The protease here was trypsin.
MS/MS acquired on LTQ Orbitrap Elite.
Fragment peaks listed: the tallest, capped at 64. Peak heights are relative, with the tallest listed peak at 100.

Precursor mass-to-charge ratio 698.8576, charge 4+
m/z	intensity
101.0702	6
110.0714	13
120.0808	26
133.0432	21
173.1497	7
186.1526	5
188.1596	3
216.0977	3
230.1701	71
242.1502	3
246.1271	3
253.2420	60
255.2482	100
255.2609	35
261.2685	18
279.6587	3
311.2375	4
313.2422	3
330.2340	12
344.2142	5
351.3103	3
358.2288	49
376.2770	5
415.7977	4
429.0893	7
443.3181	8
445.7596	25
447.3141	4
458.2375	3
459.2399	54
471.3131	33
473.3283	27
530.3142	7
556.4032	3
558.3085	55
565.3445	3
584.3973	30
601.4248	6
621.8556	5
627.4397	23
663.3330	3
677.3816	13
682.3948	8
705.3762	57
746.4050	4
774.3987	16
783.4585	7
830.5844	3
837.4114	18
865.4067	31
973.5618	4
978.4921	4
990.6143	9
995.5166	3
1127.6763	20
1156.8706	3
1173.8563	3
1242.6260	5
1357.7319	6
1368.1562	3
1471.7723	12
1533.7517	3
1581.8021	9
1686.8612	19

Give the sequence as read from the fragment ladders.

The precursor is at m/z 698.8576, its charge is 4+, and its neutral mass is 2791.401 Da.

Series: y; read from: C-terminus; start: water plus a proton (19.018):
y1 376.2770: +357.2592 = K(+229.16)
y2 473.3283: +97.0513 = P
y3 830.5844: +357.2561 = K(+229.16)
y4 990.6143: +160.0299 = C(+57.02)
y5 1127.6763: +137.0620 = H
y7 1357.7319: +230.0556 = perhaps D + D
y8 1471.7723: +114.0404 = N
y10 1686.8612: +215.0889 = a mass that would fit N + T, or Q + S
Gap from the last y ion to MH+: 1105.55 = a gap, left open

b ladder from the N-terminus, baseline proton = 1.007:
b1 344.2142: +343.2069 = N with the terminal +229.16
b2 459.2399: +115.0257 = D
b3 558.3085: +99.0686 = V
b4 705.3762: +147.0677 = F
b5 865.4067: +160.0305 = C(+57.02)
b6 978.4921: +113.0854 = L/I

Between the cleavages of b 978.4921 and y 1686.8612, by the precursor mass: 128.06 = Q

These singly charged ions give only part of the sequence: (tmt)-NDVFC(cam)LQ[gap 215.0889]N[gap 230.0556]HC(cam)K(tmt)PK(tmt). I and L are not distinguished.

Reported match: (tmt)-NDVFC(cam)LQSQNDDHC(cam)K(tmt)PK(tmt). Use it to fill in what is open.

215.0889 = SQ (calculated 215.091)
230.0556 = DD (calculated 230.054)
Peptide mass: 2791.399 Da (calculated).

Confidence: 99%
Peak assignments: 230.17 = cleaved tag | 705.38 = b4 | 558.31 = b3 | 459.24 = b2 | 865.41 = b5 | 473.33 = y2 | 120.08 = immonium F | 133.04 = immonium C(cam) | 1127.68 = y5 | 1686.86 = y10 | 837.41 = a5 | 110.07 = immonium H | 677.38 = a4 | 1471.77 = y8 | 990.61 = y4 | 530.31 = a3 | 1357.73 = y7 | 101.07 = immonium Q | 621.86 = y6(2+) | 376.28 = y1 | 344.21 = b1 | 415.80 = y3(2+) | 978.49 = b6 | 830.58 = y3